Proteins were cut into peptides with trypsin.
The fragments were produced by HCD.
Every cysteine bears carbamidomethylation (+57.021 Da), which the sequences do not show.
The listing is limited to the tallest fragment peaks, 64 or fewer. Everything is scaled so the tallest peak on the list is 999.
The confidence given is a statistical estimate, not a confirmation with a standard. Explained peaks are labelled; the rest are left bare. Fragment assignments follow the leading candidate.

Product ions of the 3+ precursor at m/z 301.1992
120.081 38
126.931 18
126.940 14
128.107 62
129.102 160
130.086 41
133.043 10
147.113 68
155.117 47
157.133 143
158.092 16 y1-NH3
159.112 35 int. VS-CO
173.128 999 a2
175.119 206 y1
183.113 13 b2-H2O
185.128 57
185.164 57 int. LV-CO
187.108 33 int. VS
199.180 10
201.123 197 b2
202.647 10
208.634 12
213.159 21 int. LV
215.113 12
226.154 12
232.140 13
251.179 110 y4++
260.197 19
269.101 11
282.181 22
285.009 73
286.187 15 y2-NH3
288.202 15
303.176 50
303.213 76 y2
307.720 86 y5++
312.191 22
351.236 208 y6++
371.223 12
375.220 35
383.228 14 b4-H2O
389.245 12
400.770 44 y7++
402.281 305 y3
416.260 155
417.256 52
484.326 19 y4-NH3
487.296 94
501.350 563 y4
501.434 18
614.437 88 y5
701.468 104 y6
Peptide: TVSLVVKR
Confidence in the match: 99%
Other possibilities: -
PTMs: none
Chemical formula: C40H76N12O11
Calculated monoisotopic mass: 900.5757 Da
Intensity explained: 71%
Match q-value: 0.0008
Measured neutral mass: 900.576 Da
Order not fixed by the main ion series: none